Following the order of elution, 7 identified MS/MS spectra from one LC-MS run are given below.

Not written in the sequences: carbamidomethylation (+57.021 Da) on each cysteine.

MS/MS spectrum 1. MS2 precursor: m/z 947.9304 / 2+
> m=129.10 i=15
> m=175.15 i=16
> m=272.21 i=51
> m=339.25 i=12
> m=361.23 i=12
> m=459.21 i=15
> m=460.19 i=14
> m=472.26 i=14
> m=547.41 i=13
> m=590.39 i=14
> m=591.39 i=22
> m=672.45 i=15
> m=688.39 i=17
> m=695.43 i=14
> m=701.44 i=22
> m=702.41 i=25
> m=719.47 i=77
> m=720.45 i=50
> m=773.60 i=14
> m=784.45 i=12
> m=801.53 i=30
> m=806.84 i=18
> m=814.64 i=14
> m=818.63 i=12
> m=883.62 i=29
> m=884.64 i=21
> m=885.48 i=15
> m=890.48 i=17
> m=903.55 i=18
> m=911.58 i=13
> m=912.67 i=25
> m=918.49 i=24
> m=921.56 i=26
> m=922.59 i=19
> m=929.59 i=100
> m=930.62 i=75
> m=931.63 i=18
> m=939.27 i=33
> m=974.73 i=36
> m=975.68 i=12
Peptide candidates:
- IRSDESTEPEEASTESK	good
Precursor error: +1.2 ppm; Bond coverage: 3 of 16; Protein match: Uncharacterized protein (TGME49_294340, S8FFI1); Location: 57-73; Neutral mass: 1893.846 Da
Peak identities:
> m=129.10 i=15 "y1-H2O"
> m=175.15 i=16 "unassigned"
> m=272.21 i=51 "unassigned"
> m=339.25 i=12 "b3-H2O"
> m=361.23 i=12 "unassigned"
> m=459.21 i=15 "unassigned"
> m=460.19 i=14 "unassigned"
> m=472.26 i=14 "b4"
> m=547.41 i=13 "unassigned"
> m=590.39 i=14 "unassigned"
> m=591.39 i=22 "unassigned"
> m=672.45 i=15 "unassigned"
> m=688.39 i=17 "b6"
> m=695.43 i=14 "unassigned"
> m=701.44 i=22 "unassigned"
> m=702.41 i=25 "unassigned"
> m=719.47 i=77 "unassigned"
> m=720.45 i=50 "unassigned"
> m=773.60 i=14 "unassigned"
> m=784.45 i=12 "unassigned"
> m=801.53 i=30 "unassigned"
> m=806.84 i=18 "unassigned"
> m=814.64 i=14 "unassigned"
> m=818.63 i=12 "unassigned"
> m=883.62 i=29 "unassigned"
> m=884.64 i=21 "unassigned"
> m=885.48 i=15 "unassigned"
> m=890.48 i=17 "unassigned"
> m=903.55 i=18 "unassigned"
> m=911.58 i=13 "unassigned"
> m=912.67 i=25 "unassigned"
> m=918.49 i=24 "b8"
> m=921.56 i=26 "unassigned"
> m=922.59 i=19 "unassigned"
> m=929.59 i=100 "unassigned"
> m=930.62 i=75 "unassigned"
> m=931.63 i=18 "unassigned"
> m=939.27 i=33 "precursor-H2O^2"
> m=974.73 i=36 "unassigned"
> m=975.68 i=12 "unassigned"

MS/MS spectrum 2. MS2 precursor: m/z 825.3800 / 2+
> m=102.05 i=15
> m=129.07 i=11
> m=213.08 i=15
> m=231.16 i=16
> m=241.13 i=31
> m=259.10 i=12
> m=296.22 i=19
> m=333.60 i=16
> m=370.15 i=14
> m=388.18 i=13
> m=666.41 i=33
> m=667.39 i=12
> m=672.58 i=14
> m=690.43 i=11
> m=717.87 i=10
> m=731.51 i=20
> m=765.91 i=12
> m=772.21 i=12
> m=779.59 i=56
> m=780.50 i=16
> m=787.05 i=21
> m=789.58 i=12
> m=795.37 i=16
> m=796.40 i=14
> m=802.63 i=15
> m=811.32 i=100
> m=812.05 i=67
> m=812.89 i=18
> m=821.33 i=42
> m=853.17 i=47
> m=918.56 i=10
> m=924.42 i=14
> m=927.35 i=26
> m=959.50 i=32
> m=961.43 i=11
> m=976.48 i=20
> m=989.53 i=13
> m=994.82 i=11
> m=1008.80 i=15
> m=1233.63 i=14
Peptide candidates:
- SESLEDAEVEEERK	good
Precursor error: +1.6 ppm; Bond coverage: 5 of 13; Protein match: Toxolysin TLN4 (TLN4, S8GMZ4); Location: 834-847; Neutral mass: 1648.745 Da
Peak identities:
> m=102.05 i=15 "unassigned"
> m=129.07 i=11 "y1-H2O"
> m=213.08 i=15 "unassigned"
> m=231.16 i=16 "unassigned"
> m=241.13 i=31 "unassigned"
> m=259.10 i=12 "unassigned"
> m=296.22 i=19 "unassigned"
> m=333.60 i=16 "unassigned"
> m=370.15 i=14 "unassigned"
> m=388.18 i=13 "unassigned"
> m=666.41 i=33 "unassigned"
> m=667.39 i=12 "unassigned"
> m=672.58 i=14 "unassigned"
> m=690.43 i=11 "y5"
> m=717.87 i=10 "unassigned"
> m=731.51 i=20 "unassigned"
> m=765.91 i=12 "unassigned"
> m=772.21 i=12 "unassigned"
> m=779.59 i=56 "unassigned"
> m=780.50 i=16 "unassigned"
> m=787.05 i=21 "unassigned"
> m=789.58 i=12 "y6"
> m=795.37 i=16 "unassigned"
> m=796.40 i=14 "unassigned"
> m=802.63 i=15 "unassigned"
> m=811.32 i=100 "unassigned"
> m=812.05 i=67 "unassigned"
> m=812.89 i=18 "unassigned"
> m=821.33 i=42 "unassigned"
> m=853.17 i=47 "unassigned"
> m=918.56 i=10 "y7"
> m=924.42 i=14 "unassigned"
> m=927.35 i=26 "unassigned"
> m=959.50 i=32 "unassigned"
> m=961.43 i=11 "unassigned"
> m=976.48 i=20 "unassigned"
> m=989.53 i=13 "y8"
> m=994.82 i=11 "unassigned"
> m=1008.80 i=15 "unassigned"
> m=1233.63 i=14 "y10"

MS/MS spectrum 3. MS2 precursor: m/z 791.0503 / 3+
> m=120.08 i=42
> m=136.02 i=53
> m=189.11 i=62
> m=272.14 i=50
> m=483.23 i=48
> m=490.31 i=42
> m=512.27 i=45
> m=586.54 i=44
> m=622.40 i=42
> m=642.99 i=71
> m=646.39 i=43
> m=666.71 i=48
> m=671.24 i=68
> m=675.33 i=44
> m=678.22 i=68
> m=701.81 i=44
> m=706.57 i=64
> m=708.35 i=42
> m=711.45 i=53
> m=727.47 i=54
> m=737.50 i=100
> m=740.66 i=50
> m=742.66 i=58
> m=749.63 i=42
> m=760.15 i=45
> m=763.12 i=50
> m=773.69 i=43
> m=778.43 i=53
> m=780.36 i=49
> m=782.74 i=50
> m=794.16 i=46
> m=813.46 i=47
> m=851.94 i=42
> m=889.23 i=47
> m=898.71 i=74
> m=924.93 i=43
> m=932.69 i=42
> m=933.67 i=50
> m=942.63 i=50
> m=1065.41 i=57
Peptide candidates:
- DTSGGASGLTLATVDCQVHTQPR	good
Precursor error: +2.4 ppm; Bond coverage: 6 of 22; Protein match: Uncharacterized protein (TGME49_282040, S8F6P5); Location: 1898-1920; Neutral mass: 2370.129 Da
Peak identities:
> m=120.08 i=42 "unassigned"
> m=136.02 i=53 "unassigned"
> m=189.11 i=62 "a2"
> m=272.14 i=50 "y2"
> m=483.23 i=48 "unassigned"
> m=490.31 i=42 "unassigned"
> m=512.27 i=45 "unassigned"
> m=586.54 i=44 "unassigned"
> m=622.40 i=42 "unassigned"
> m=642.99 i=71 "unassigned"
> m=646.39 i=43 "unassigned"
> m=666.71 i=48 "unassigned"
> m=671.24 i=68 "y11^2 or y19^3"
> m=675.33 i=44 "unassigned"
> m=678.22 i=68 "unassigned"
> m=701.81 i=44 "unassigned"
> m=706.57 i=64 "y12^2"
> m=708.35 i=42 "unassigned"
> m=711.45 i=53 "unassigned"
> m=727.47 i=54 "unassigned"
> m=737.50 i=100 "y6"
> m=740.66 i=50 "unassigned"
> m=742.66 i=58 "unassigned"
> m=749.63 i=42 "unassigned"
> m=760.15 i=45 "unassigned"
> m=763.12 i=50 "y13^2"
> m=773.69 i=43 "unassigned"
> m=778.43 i=53 "unassigned"
> m=780.36 i=49 "unassigned"
> m=782.74 i=50 "unassigned"
> m=794.16 i=46 "unassigned"
> m=813.46 i=47 "y14^2"
> m=851.94 i=42 "unassigned"
> m=889.23 i=47 "unassigned"
> m=898.71 i=74 "y16^2"
> m=924.93 i=43 "unassigned"
> m=932.69 i=42 "unassigned"
> m=933.67 i=50 "unassigned"
> m=942.63 i=50 "unassigned"
> m=1065.41 i=57 "unassigned"

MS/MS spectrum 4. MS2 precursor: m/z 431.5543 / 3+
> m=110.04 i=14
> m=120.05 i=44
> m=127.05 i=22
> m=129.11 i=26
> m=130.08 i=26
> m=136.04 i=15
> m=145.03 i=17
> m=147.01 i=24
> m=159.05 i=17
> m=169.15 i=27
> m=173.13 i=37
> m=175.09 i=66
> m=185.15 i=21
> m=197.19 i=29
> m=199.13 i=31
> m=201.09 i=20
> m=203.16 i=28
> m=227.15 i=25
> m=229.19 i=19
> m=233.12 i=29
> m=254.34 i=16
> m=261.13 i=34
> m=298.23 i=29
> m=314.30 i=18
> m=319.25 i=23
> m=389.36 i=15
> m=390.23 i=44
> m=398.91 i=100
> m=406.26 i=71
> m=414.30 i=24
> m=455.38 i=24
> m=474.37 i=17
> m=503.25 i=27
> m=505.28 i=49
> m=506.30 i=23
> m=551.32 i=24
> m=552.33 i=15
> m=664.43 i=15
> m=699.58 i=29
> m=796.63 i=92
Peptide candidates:
- GDPYELIVSGSR	good
Precursor error: +0.2 ppm; Bond coverage: 5 of 11; Protein match: poly(ADP-ribose) glycohydrolase (TGME49_280380, A0A125YTH0); Location: 450-461; Neutral mass: 1291.641 Da
Peak identities:
> m=110.04 i=14 "unassigned"
> m=120.05 i=44 "unassigned"
> m=127.05 i=22 "unassigned"
> m=129.11 i=26 "unassigned"
> m=130.08 i=26 "unassigned"
> m=136.04 i=15 "imm Y"
> m=145.03 i=17 "a2"
> m=147.01 i=24 "unassigned"
> m=159.05 i=17 "unassigned"
> m=169.15 i=27 "unassigned"
> m=173.13 i=37 "b2"
> m=175.09 i=66 "y1"
> m=185.15 i=21 "unassigned"
> m=197.19 i=29 "unassigned"
> m=199.13 i=31 "unassigned"
> m=201.09 i=20 "unassigned"
> m=203.16 i=28 "unassigned"
> m=227.15 i=25 "unassigned"
> m=229.19 i=19 "unassigned"
> m=233.12 i=29 "unassigned"
> m=254.34 i=16 "unassigned"
> m=261.13 i=34 "unassigned"
> m=298.23 i=29 "unassigned"
> m=314.30 i=18 "unassigned"
> m=319.25 i=23 "y3"
> m=389.36 i=15 "unassigned"
> m=390.23 i=44 "unassigned"
> m=398.91 i=100 "unassigned"
> m=406.26 i=71 "y4"
> m=414.30 i=24 "unassigned"
> m=455.38 i=24 "unassigned"
> m=474.37 i=17 "unassigned"
> m=503.25 i=27 "unassigned"
> m=505.28 i=49 "y5"
> m=506.30 i=23 "unassigned"
> m=551.32 i=24 "unassigned"
> m=552.33 i=15 "unassigned"
> m=664.43 i=15 "unassigned"
> m=699.58 i=29 "unassigned"
> m=796.63 i=92 "unassigned"

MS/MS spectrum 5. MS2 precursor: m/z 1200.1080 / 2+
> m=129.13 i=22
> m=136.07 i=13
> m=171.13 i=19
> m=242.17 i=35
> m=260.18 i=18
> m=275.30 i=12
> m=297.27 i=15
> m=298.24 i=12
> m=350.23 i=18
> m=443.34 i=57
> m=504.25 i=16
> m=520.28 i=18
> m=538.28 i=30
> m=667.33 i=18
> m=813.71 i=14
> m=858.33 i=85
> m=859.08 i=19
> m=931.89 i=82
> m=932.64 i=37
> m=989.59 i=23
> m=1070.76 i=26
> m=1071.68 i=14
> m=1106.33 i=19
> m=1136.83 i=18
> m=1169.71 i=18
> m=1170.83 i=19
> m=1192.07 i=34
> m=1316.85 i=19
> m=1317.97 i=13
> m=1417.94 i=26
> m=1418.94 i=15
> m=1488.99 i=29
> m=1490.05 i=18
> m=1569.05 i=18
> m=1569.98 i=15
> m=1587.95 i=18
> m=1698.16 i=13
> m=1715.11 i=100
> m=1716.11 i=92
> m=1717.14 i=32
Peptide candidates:
- TSAYDFPEATFVTRPCLPAKK	firm
Precursor error: +1.0 ppm; Bond coverage: 12 of 20; Protein match: Doublecortin domain-containing protein (TGME49_256030, A0A125YHL5); Location: 45-65; Neutral mass: 2398.201 Da
Peak identities:
> m=129.13 i=22 "y1-H2O"
> m=136.07 i=13 "imm Y"
> m=171.13 i=19 "b2-H2O"
> m=242.17 i=35 "b3-H2O"
> m=260.18 i=18 "b3"
> m=275.30 i=12 "y2"
> m=297.27 i=15 "unassigned"
> m=298.24 i=12 "unassigned"
> m=350.23 i=18 "unassigned"
> m=443.34 i=57 "y4"
> m=504.25 i=16 "unassigned"
> m=520.28 i=18 "b5-H2O"
> m=538.28 i=30 "b5"
> m=667.33 i=18 "b6-H2O"
> m=813.71 i=14 "y7"
> m=858.33 i=85 "y15^2"
> m=859.08 i=19 "unassigned"
> m=931.89 i=82 "y16^2"
> m=932.64 i=37 "unassigned"
> m=989.59 i=23 "unassigned"
> m=1070.76 i=26 "y9"
> m=1071.68 i=14 "y9 13C"
> m=1106.33 i=19 "y19^2"
> m=1136.83 i=18 "unassigned"
> m=1169.71 i=18 "y10"
> m=1170.83 i=19 "unassigned"
> m=1192.07 i=34 "precursor-NH3^2"
> m=1316.85 i=19 "y11"
> m=1317.97 i=13 "y11 13C"
> m=1417.94 i=26 "y12"
> m=1418.94 i=15 "y12 13C"
> m=1488.99 i=29 "y13"
> m=1490.05 i=18 "y13 13C"
> m=1569.05 i=18 "unassigned"
> m=1569.98 i=15 "unassigned"
> m=1587.95 i=18 "unassigned"
> m=1698.16 i=13 "unassigned"
> m=1715.11 i=100 "y15"
> m=1716.11 i=92 "y15 13C"
> m=1717.14 i=32 "unassigned"

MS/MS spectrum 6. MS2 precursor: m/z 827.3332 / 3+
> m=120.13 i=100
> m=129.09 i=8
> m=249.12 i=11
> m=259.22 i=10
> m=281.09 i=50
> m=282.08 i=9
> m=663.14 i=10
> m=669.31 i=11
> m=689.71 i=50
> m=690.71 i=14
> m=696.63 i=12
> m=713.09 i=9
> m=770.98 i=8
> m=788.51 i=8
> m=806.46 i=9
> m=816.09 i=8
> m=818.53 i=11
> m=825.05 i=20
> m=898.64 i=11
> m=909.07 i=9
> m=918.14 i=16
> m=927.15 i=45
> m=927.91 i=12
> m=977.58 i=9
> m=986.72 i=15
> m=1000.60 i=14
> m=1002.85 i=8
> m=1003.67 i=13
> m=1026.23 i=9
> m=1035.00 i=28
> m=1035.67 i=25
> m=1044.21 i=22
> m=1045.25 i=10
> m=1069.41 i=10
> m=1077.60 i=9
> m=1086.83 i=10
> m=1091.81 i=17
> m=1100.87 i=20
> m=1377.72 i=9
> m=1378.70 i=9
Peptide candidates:
- EEEKKEEEEEEDDM[Oxidation]GFSLFD	good
Precursor error: +1.3 ppm; Bond coverage: 7 of 19; Protein match: Ribosomal protein RPP2 (RPP2, A0A125YFT4); Location: 94-113; Neutral mass: 2478.978 Da
Peak identities:
> m=120.13 i=100 "imm F"
> m=129.09 i=8 "unassigned"
> m=249.12 i=11 "unassigned"
> m=259.22 i=10 "b2"
> m=281.09 i=50 "y2"
> m=282.08 i=9 "unassigned"
> m=663.14 i=10 "unassigned"
> m=669.31 i=11 "unassigned"
> m=689.71 i=50 "unassigned"
> m=690.71 i=14 "unassigned"
> m=696.63 i=12 "b17^3"
> m=713.09 i=9 "unassigned"
> m=770.98 i=8 "unassigned"
> m=788.51 i=8 "unassigned"
> m=806.46 i=9 "unassigned"
> m=816.09 i=8 "b13-H2O^2"
> m=818.53 i=11 "unassigned"
> m=825.05 i=20 "b13^2"
> m=898.64 i=11 "b14^2"
> m=909.07 i=9 "unassigned"
> m=918.14 i=16 "unassigned"
> m=927.15 i=45 "b15^2"
> m=927.91 i=12 "unassigned"
> m=977.58 i=9 "unassigned"
> m=986.72 i=15 "unassigned"
> m=1000.60 i=14 "b16^2"
> m=1002.85 i=8 "unassigned"
> m=1003.67 i=13 "unassigned"
> m=1026.23 i=9 "unassigned"
> m=1035.00 i=28 "b17-H2O^2"
> m=1035.67 i=25 "unassigned"
> m=1044.21 i=22 "b17^2"
> m=1045.25 i=10 "unassigned"
> m=1069.41 i=10 "unassigned"
> m=1077.60 i=9 "unassigned"
> m=1086.83 i=10 "unassigned"
> m=1091.81 i=17 "unassigned"
> m=1100.87 i=20 "b18^2"
> m=1377.72 i=9 "unassigned"
> m=1378.70 i=9 "unassigned"

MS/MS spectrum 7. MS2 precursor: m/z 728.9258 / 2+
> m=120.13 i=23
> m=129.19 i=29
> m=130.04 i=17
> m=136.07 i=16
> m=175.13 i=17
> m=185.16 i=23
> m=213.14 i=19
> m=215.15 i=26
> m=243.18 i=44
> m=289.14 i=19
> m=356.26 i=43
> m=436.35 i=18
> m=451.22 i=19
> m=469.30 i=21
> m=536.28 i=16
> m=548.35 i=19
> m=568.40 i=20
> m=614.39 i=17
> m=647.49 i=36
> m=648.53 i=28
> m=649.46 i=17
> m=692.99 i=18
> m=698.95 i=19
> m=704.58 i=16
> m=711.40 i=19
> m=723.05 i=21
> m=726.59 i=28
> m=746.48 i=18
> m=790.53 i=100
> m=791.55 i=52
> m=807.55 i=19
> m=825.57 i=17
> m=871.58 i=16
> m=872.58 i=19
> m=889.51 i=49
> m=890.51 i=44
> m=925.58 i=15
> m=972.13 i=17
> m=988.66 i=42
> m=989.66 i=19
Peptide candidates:
- ELLLVVPLSAM[Oxidation]QK	firm
Precursor error: -0.0 ppm; Bond coverage: 5 of 12; Protein match: SWI2/SNF2 ISWI-like SANT (SANT, S8GK42); Location: 562-574; Neutral mass: 1455.837 Da
Peak identities:
> m=120.13 i=23 "unassigned"
> m=129.19 i=29 "unassigned"
> m=130.04 i=17 "unassigned"
> m=136.07 i=16 "unassigned"
> m=175.13 i=17 "unassigned"
> m=185.16 i=23 "unassigned"
> m=213.14 i=19 "unassigned"
> m=215.15 i=26 "a2"
> m=243.18 i=44 "b2"
> m=289.14 i=19 "unassigned"
> m=356.26 i=43 "b3"
> m=436.35 i=18 "unassigned"
> m=451.22 i=19 "unassigned"
> m=469.30 i=21 "b4"
> m=536.28 i=16 "unassigned"
> m=548.35 i=19 "unassigned"
> m=568.40 i=20 "b5"
> m=614.39 i=17 "unassigned"
> m=647.49 i=36 "unassigned"
> m=648.53 i=28 "unassigned"
> m=649.46 i=17 "unassigned"
> m=692.99 i=18 "unassigned"
> m=698.95 i=19 "unassigned"
> m=704.58 i=16 "unassigned"
> m=711.40 i=19 "unassigned"
> m=723.05 i=21 "unassigned"
> m=726.59 i=28 "unassigned"
> m=746.48 i=18 "b7-H2O"
> m=790.53 i=100 "y7"
> m=791.55 i=52 "y7 13C"
> m=807.55 i=19 "unassigned"
> m=825.57 i=17 "unassigned"
> m=871.58 i=16 "unassigned"
> m=872.58 i=19 "unassigned"
> m=889.51 i=49 "y8"
> m=890.51 i=44 "unassigned"
> m=925.58 i=15 "unassigned"
> m=972.13 i=17 "unassigned"
> m=988.66 i=42 "y9"
> m=989.66 i=19 "y9 13C"

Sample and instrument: The specimen is from Toxoplasma gondii. Isolated conoid preparation run on 12% Bis-Tris SDS-PAGE, lanes cut into three sections and pooled, in-gel trypsin digestion; 2 h gradient on C18 CSH nanocolumn, Orbitrap Eclipse OT-IT-HCD. The peptides result from digestion with trypsin. Instrument: Orbitrap Eclipse. Fragments were measured at unit resolution, so match them within 0.5 m/z.